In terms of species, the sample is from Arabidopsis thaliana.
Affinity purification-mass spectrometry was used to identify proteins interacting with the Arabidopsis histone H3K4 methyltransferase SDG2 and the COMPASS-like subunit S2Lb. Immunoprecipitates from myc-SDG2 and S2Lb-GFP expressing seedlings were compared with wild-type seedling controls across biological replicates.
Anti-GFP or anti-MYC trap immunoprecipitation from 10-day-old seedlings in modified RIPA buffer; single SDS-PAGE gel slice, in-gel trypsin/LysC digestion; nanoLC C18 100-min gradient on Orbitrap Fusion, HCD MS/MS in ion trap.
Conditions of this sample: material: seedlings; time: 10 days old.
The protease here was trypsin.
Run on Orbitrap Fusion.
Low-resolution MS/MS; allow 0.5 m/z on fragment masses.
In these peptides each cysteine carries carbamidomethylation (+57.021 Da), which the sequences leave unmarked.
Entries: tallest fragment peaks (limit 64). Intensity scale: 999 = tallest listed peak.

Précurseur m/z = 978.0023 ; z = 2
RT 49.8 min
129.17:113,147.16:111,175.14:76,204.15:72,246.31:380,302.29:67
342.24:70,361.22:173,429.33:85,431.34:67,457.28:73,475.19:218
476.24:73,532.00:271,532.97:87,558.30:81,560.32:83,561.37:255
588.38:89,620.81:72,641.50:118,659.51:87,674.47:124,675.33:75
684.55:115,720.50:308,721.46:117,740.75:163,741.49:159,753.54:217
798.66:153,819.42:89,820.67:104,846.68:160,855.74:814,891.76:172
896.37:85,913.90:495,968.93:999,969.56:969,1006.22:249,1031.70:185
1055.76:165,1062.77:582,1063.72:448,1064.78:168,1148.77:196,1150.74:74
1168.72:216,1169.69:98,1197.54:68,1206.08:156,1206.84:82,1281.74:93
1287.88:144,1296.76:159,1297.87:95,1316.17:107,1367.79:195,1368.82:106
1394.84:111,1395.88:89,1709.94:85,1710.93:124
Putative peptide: ETEDIAKEDHLLSIDVK
Confidence in the match: very high
Modified residues: none
Explained intensity: 47%
Bond coverage: 11 of 16
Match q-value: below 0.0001
Precursor neutral mass: 1953.990 Da
Order taken from the database: T2-E3, E8-L11, S13-I14
Peak identities:
129.17: y1-H2O
147.16: y1
246.31: y2
342.24: b3-H2O
361.22: y3
475.19: b4
476.24: b4 isotope
560.32: a5
561.37: y5
588.38: b5
659.51: b6
674.47: y6
684.55: y12^2+
798.66: y14^2+
855.74: b15^2+
913.90: y16^2+
968.93: parent-H2O^2+
1150.74: y10-H2O
1168.72: y10
1169.69: y10 isotope
1281.74: b11
1296.76: y11
1297.87: y11 isotope
1367.79: y12
1368.82: y12 isotope
1394.84: b12
1395.88: b12 isotope
1709.94: b15